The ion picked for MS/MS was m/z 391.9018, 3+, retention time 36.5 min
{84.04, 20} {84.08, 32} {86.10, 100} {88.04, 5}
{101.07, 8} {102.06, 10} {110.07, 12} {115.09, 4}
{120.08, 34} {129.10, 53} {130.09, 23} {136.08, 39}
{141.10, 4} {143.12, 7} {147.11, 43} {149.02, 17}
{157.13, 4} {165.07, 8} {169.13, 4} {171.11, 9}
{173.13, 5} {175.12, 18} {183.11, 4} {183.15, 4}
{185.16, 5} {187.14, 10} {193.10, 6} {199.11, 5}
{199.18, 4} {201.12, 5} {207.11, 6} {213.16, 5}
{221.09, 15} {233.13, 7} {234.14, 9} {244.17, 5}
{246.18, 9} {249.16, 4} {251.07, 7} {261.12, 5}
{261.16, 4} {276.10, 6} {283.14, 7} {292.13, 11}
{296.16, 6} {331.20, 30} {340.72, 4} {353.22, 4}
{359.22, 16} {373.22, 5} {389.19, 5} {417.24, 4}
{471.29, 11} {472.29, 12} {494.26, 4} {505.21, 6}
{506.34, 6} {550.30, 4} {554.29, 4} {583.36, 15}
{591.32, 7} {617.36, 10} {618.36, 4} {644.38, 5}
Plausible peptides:
1) LKVLEPYPSK (prob. 98%)
PTMs: none | Molecular formula: C56H92N12O15 | Calculated mass: 1172.6805 Da | Precursor error: +2.6 ppm | Protein: Leucine--tRNA ligase, cytoplasmic (LARS1, Q9P2J5) | Position in protein: 269-278 | Taxon: Homo sapiens | Observed mass: 1172.684 Da
What each peak is: 84.04 = E-18 immonium, 84.08 = K-17 immonium, 86.10 = L/I immonium, 102.06 = E immonium, 129.10 = y1-18, 130.09 = y1-17, 136.08 = Y immonium, 147.11 = y1, 234.14 = y2, 296.16 = y5^2, 331.20 = y3, 340.72 = b6^2, 494.26 = y4, 591.32 = y5

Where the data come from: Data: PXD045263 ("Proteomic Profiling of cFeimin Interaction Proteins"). The sample was prepared from Homo sapiens. Experimental condition: strain: HSkMC; material: skeletal muscle cells; genotype: overexpression of Flag-tagged cFeimin; treatment: adenoviral infection; bait Flag-cFeimin; time: 48 h differentiation; extract: anti-Flag (DYKDDDK) agarose pull-down; fraction: gel region 75-150 kDa. Proteins were proteolysed with trypsin. Precursors were fragmented using HCD; instrument: Orbitrap Fusion.